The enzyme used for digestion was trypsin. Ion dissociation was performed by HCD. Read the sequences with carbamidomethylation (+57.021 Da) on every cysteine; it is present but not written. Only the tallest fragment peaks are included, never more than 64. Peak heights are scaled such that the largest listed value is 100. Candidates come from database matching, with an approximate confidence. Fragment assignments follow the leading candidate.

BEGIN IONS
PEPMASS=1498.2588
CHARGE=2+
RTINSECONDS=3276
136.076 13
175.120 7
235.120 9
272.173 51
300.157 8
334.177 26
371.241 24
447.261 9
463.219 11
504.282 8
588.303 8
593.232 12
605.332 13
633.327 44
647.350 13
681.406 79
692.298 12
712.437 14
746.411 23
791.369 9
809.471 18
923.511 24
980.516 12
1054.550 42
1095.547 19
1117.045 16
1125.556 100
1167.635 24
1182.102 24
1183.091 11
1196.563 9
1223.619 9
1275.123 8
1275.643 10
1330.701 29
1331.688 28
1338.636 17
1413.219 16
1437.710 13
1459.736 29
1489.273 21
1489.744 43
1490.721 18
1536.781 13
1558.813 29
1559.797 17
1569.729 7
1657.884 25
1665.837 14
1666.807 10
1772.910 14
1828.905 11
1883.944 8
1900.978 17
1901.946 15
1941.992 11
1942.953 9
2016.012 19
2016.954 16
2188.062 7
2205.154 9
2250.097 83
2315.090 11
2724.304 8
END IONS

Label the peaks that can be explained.
175.12: y1 +R, 272.17: y2 +P, 371.24: y3 +V, 681.41: y6 +PNV, 809.47: y7 +Q, 923.51: y8 +N, 1054.55: y9 +M, 1167.64: y10 +I, 1330.70: y11 +Y, 1459.74: y12 +E, 1558.81: y13 +V, 1657.88: y14 +V, 1772.91: y15 +D, 1900.98: y16 +Q, 2016.01: y17 +D, 2250.10: y19 +PH, 1125.56: y19++, 1182.10: y20++ +L, 1275.12: y22++ +GE, 1331.69: y23++ +L, 1413.22: y24++ +Y, 334.18: b3 +AVY, 447.26: b4 +L, 504.28: b5 +G, 633.33: b6 +E, 746.41: b7 +L, 980.52: b9 +PH, 1095.55: b10 +D, 1223.62: b11 +Q, 1338.64: b12 +D, 1437.71: b13 +V, 1536.78: b14 +V, 1665.84: b15 +E, 1828.91: b16 +Y, 1941.99: b17 +I, 2315.09: b20 +MNQ, 2724.30: b24, 1883.94: y16-NH3, 1117.05: y19-NH3++, 605.33: a6, 1489.27: precursor-H2O++, 1489.74: precursor-NH3++, 235.12: internal PH, 300.16: internal LGE, 463.22: internal YLGE, 593.23: internal PHDQD, 692.30: internal PHDQDV, 136.08: immonium Y

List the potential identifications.
AVYLGELPHDQDVVEYIMNQPNVVPR - 99%

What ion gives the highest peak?
That peak, m/z 1125.556, is y19++: the last 19 residues (PHDQDVVEYIMNQPNVVPR), charge 2+.

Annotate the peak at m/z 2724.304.
At m/z 2724.304 the ion is b24, which denotes the first 24 residues (AVYLGELPHDQDVVEYIMNQPNVV), charge 1+.